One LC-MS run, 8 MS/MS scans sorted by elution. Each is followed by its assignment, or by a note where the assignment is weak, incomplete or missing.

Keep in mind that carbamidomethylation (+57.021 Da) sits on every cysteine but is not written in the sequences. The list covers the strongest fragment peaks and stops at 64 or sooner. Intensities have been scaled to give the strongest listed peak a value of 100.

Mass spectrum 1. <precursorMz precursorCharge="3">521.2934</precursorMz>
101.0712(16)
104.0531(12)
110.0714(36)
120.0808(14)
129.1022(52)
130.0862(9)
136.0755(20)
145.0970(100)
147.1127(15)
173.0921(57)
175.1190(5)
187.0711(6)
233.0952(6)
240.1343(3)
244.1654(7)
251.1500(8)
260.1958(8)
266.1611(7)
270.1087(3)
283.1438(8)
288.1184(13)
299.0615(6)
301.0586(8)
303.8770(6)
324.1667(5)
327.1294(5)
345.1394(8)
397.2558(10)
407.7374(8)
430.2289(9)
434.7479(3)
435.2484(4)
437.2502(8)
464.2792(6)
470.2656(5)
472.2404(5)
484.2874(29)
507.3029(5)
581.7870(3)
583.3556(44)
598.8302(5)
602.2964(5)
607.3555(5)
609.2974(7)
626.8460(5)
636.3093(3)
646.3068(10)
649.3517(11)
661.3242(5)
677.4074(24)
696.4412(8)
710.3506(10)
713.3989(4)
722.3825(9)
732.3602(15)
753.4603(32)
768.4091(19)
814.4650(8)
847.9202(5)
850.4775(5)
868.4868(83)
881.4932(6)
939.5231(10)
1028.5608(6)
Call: YKQLFLGGVDRHK picked at isotope +1
Match confidence: favoured, 75%
Other candidates: HKTGPNLHGLFGRK - outside chance, 15%
The fragments do not clearly separate these candidates.
Observed mass: 1560.858 Da (M+1 peak)
Peak identities, assuming the first:
  101.07 imm. Q
  110.07 imm. H
  120.08 imm. F
  129.10 y1-H2O
  130.09 y1-NH3
  136.08 imm. Y
  147.11 y1
  266.16 y2-H2O
  626.85 y11-NH3(2+)
  768.41 y7
  850.48 b7
  881.49 y8
  1028.56 y9

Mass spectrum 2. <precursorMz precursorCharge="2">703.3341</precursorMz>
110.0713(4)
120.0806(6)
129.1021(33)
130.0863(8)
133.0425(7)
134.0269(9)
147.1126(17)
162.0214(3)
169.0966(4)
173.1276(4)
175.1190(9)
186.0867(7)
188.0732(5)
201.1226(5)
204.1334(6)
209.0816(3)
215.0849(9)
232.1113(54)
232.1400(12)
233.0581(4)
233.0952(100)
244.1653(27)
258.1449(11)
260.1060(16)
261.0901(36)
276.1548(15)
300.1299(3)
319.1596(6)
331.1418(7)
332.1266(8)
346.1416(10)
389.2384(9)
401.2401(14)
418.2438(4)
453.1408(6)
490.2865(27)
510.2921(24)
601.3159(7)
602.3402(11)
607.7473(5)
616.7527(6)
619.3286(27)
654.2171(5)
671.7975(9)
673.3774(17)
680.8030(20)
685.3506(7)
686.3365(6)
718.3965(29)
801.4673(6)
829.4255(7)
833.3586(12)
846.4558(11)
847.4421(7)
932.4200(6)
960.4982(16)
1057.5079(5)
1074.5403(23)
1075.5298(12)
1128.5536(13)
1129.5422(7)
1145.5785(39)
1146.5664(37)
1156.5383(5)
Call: CVAN(deam)NQVETLEK
Match confidence: uncertain, 55%
Observed mass: 1404.654 Da
Peak identities:
  129.10 y1-H2O
  130.09 y1-NH3
  133.04 a1
  147.11 y1
  232.11 a2
  258.14 y2-H2O
  260.11 b2
  276.15 y2
  331.14 b3
  389.24 y3
  490.29 y4
  601.32 y5-H2O
  619.33 y5
  718.40 y6
  829.43 y7-NH3
  846.46 y7
  960.50 y8
  1057.51 y9-H2O
  1075.53 y9
  1128.55 y10-H2O
  1129.54 y10-NH3
  1146.57 y10

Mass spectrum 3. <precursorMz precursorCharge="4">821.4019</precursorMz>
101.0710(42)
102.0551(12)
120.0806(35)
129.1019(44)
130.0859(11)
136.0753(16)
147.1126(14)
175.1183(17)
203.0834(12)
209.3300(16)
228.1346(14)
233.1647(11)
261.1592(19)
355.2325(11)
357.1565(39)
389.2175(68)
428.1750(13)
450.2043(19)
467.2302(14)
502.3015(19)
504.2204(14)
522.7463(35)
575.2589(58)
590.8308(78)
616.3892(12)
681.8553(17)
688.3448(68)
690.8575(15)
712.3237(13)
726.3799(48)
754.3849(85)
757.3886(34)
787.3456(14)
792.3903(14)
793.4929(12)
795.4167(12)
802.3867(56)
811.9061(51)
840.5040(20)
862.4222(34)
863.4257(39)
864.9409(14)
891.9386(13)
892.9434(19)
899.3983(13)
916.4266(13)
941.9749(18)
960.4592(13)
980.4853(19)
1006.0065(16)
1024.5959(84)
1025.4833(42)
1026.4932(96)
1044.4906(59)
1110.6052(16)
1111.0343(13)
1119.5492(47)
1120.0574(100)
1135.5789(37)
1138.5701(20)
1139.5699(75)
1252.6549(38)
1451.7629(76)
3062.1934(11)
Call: M(ox)REAALNNQPMQVMAEPSNEPSPALFHKK picked at isotope +1
Match confidence: probable, 90%
Mods: oxidation on M1 | Molecular formula: C140H225N41O44S3 | Taxon: Homo sapiens | Observed mass: 3281.578 Da (M+1 peak)
Peak identities:
  101.07 imm. Q
  102.06 imm. E
  120.08 imm. F
  129.10 y1-H2O
  130.09 y1-NH3
  147.11 y1
  357.16 int QPM
  428.18 int EPSN
  450.20 b8-NH3(2+)
  504.22 b4
  522.75 b9(2+)
  575.26 b5
  688.34 b6
  726.38 y13(2+)
  802.39 b7
  840.50 y7
  891.94 y16(2+)
  899.40 b8-NH3
  916.43 b8
  980.49 b9-CH4SO
  1024.60 y9
  1026.49 b9-H2O
  1044.49 b9
  1111.03 y20-NH3(2+)
  1119.55 y20(2+)
  1120.06 y20(2+) isotope
  1451.76 y13

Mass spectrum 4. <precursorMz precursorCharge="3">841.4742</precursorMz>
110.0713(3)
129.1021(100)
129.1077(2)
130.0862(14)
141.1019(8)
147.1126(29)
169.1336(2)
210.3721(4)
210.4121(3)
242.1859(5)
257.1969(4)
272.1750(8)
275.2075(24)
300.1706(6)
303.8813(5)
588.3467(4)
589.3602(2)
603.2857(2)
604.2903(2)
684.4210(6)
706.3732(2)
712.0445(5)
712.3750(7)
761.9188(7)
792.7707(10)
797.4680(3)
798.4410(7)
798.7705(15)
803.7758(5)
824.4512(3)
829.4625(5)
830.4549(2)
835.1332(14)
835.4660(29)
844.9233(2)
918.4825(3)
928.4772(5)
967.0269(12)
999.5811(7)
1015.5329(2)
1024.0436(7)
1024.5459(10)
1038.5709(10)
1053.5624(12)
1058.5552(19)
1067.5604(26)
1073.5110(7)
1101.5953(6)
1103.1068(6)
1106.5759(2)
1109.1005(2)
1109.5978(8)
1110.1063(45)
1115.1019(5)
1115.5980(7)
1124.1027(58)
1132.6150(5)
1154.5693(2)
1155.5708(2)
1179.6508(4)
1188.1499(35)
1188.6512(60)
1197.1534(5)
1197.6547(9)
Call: LWSTFHRPELVRPALENSLKK picked at isotope +1
Match confidence: probable, 90%
Mods: none | Molecular formula: C116H185N33O30 | Taxon: Homo sapiens | Observed mass: 2521.401 Da (M+1 peak)
Peak identities:
  110.07 imm. H
  129.10 y1-H2O
  130.09 y1-NH3
  147.11 y1
  242.19 int LK
  257.20 y2-H2O
  272.18 a2
  275.21 y2
  300.17 b2
  589.36 y5
  684.42 y12(2+)
  761.92 b12(2+)
  797.47 y14(2+)
  835.13 parent-H2O(3+)
  835.47 parent-NH3(3+)
  928.48 b7
  967.03 b16(2+)
  999.58 y9
  1015.53 b17-NH3(2+)
  1024.04 b17(2+)
  1024.55 b17(2+) isotope
  1058.56 b18-H2O(2+)
  1067.56 b18(2+)
  1103.11 y19-NH3(2+)
  1115.10 b19-H2O(2+)
  1115.60 b19-NH3(2+)
  1124.10 b19(2+)
  1154.57 b9
  1155.57 b9 isotope
  1188.15 b20(2+)
  1188.65 b20(2+) isotope

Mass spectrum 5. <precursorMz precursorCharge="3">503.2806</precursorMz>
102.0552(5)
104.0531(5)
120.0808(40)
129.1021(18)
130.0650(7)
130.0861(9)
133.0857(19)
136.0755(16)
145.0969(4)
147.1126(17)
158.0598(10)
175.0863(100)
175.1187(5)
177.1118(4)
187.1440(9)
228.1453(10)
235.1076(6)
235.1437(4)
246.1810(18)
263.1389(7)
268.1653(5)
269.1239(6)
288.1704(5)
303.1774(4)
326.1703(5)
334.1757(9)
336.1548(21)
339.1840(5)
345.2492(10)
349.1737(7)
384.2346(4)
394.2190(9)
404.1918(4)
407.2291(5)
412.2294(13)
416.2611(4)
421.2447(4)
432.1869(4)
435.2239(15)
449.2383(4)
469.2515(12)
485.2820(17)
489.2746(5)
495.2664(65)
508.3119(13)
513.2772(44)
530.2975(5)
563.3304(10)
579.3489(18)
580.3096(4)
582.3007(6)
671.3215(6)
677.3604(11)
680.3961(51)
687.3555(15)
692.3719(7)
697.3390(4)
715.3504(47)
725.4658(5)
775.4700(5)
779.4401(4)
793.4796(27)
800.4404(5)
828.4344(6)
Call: RAPSTW(ox)LTAYVVK
Match confidence: probable, 90%
Mods: oxidation on W6 | Molecular formula: C70H110N18O19 | Taxon: Homo sapiens | Observed mass: 1506.820 Da
Peak identities:
  129.10 y1-H2O
  130.09 y1-NH3
  136.08 imm. Y
  147.11 y1
  228.15 b2
  235.11 int AY
  235.14 int YV-CO
  246.18 y2
  263.14 int YV
  334.18 int AYV
  336.15 int TAY
  345.25 y3
  349.17 b6-H2O(2+)
  384.23 a4
  394.22 b4-H2O
  412.23 b4
  435.22 int TAYV
  449.24 int LTAY
  485.28 a5
  489.27 y8-H2O(2+)
  495.27 b5-H2O
  508.31 y4
  513.28 b5
  579.35 y5
  582.30 b10(2+)
  680.40 y6
  687.36 a6
  697.34 b6-H2O
  715.35 b6
  775.47 y7-H2O
  793.48 y7
  800.44 a7
  828.43 b7

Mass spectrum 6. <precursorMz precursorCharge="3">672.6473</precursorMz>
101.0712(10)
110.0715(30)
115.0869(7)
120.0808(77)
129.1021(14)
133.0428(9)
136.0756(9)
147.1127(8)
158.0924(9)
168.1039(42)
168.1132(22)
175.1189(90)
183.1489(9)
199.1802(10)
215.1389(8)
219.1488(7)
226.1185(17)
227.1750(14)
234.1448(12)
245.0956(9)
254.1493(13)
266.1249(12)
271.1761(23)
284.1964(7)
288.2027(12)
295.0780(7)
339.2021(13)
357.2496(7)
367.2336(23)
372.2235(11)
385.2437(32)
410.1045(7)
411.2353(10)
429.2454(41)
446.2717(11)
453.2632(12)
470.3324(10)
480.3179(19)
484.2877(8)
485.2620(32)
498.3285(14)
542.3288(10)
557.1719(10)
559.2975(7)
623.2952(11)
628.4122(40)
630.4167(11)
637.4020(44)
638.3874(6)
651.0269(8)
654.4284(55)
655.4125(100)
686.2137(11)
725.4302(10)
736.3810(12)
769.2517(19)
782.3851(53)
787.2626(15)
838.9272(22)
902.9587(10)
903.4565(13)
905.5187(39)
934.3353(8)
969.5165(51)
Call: MM(diox)DFETFLPM(ox)LQHISK
Match confidence: uncertain, 45%
Other candidates: M(diox)MDFETFLPM(ox)LQHISK - uncertain, 40%
The peaks do not settle the modification site.
Taxon: Homo sapiens | Observed mass: 2014.920 Da
Peak identities, assuming the first:
  101.07 imm. Q
  110.07 imm. H
  120.08 imm. F
  129.10 y1-H2O
  147.11 y1
  234.14 y2
  295.08 b2
  410.10 b3
  453.26 y8-CH4SO(2+)
  484.29 y4
  485.26 y8(2+)
  557.17 b4
  623.30 int PM(ox)LQH
  686.21 b5
  725.43 y6
  736.38 int PM(ox)LQHI
  769.25 b6-H2O
  787.26 b6
  905.52 y8-CH4SO
  934.34 b7
  969.52 y8

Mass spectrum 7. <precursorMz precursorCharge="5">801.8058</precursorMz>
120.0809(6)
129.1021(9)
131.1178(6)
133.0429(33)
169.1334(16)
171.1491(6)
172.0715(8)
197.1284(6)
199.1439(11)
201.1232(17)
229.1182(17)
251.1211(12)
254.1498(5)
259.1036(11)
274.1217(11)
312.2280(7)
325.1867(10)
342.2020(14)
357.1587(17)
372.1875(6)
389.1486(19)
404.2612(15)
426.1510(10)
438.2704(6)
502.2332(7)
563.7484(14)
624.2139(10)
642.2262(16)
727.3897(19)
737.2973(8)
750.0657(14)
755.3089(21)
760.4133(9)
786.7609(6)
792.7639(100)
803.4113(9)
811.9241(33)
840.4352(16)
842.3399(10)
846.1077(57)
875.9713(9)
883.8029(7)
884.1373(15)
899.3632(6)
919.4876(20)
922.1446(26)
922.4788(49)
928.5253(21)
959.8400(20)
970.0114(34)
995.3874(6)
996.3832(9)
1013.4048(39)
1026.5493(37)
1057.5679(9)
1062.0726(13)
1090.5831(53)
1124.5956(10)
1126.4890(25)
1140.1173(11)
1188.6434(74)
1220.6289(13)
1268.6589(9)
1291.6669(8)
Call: M(ox)FMSELSGNIIDICPVGALTSKPYAFTARPWETRK picked at isotope +2
Match confidence: probable, 85%
Other candidates: MFM(ox)SELSGNIIDICPVGALTSKPYAFTARPWETRK picked at isotope +2 - outside chance, 15%
The peaks do not settle the modification site.
Mods: oxidation on M1 | Molecular formula: C179H280N46O52S3 | Taxon: Homo sapiens | Observed mass: 4003.993 Da (M+2 peak)
Peak identities, assuming the first:
  120.08 imm. F
  129.10 y1-H2O
  133.04 imm. C(cam)
  169.13 int PV-CO
  172.07 int GN
  197.13 int PV
  201.12 int LS
  229.12 int ID
  254.15 int PVG
  259.10 int SGN
  274.12 int IC
  325.19 int PVGA
  342.20 int IID
  357.16 int CPV
  372.19 int LSGN
  389.15 int DIC
  404.26 y3
  426.15 b3
  438.27 int PVGAL
  502.23 int IDIC
  624.21 b5-H2O
  642.23 b5
  727.39 y19(3+)
  737.30 b6-H2O
  755.31 b6
  760.41 y20(3+)
  792.76 y21(3+)
  803.41 y13-NH3(2+)
  811.92 y13(2+)
  842.34 b7
  846.11 y22(3+)
  875.97 y14(2+)
  883.80 y23(3+)
  884.14 y23(3+) isotope
  899.36 b8
  919.49 y15(2+)
  922.14 y24(3+)
  922.48 y24(3+) isotope
  959.84 y25(3+)
  970.01 y16(2+)
  995.39 b9-H2O
  996.38 b9-NH3
  1013.40 b9
  1026.55 y17(2+)
  1062.07 y18(2+)
  1090.58 y19(2+)
  1126.49 b10
  1140.12 y20(2+)
  1188.64 y21(2+)
  1268.66 y22(2+)

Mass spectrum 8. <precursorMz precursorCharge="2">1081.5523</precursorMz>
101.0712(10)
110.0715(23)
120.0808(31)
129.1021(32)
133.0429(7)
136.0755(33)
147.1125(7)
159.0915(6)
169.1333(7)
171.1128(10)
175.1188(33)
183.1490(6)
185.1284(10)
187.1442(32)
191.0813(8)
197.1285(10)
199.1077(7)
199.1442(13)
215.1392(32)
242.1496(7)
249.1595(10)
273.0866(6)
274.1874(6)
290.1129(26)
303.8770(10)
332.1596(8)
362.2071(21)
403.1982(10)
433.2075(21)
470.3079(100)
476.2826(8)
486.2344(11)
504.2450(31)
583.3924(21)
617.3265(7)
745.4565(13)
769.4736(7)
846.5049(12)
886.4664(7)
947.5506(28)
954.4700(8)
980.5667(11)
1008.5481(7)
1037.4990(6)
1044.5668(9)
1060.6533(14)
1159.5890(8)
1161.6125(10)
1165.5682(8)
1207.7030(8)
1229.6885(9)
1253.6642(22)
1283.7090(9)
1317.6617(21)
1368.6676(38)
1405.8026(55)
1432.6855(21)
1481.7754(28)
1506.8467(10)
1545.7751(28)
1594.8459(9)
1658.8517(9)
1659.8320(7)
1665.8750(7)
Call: TLW(diox)AILDGTDQM(ox)WLPVVR
Match confidence: probable, 90%
Mods: dioxidation on W3 and oxidation on M12 | Molecular formula: C98H152N24O29S | Taxon: Homo sapiens | Observed mass: 2161.090 Da
Peak identities:
  101.07 imm. Q
  159.09 imm. W
  175.12 y1
  187.14 a2
  197.13 b2-H2O
  215.14 b2
  274.19 y2
  403.20 int LW(diox)A
  433.21 b3
  470.31 y4
  486.23 b4-H2O
  504.25 b4
  583.39 y5
  617.33 b5
  769.47 y6
  980.57 y8-CH4SO
  1044.57 y8
  1159.59 y9
  1253.66 y11-CH4SO
  1317.66 y11
  1432.69 y12
  1481.78 y13-CH4SO
  1545.78 y13
  1658.85 y14

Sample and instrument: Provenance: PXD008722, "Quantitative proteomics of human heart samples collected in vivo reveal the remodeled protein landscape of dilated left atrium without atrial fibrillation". The biological source of the sample is Homo sapiens. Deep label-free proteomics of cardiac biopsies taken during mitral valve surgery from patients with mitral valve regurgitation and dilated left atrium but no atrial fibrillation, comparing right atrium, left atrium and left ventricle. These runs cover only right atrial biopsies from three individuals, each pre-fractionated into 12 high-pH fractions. The sample: material: right atrium biopsy; clinical group: mitral valve regurgitation; fraction: 6. Peptides were produced with trypsin as the protease. MS instrument: Q Exactive | fragmentation: HCD.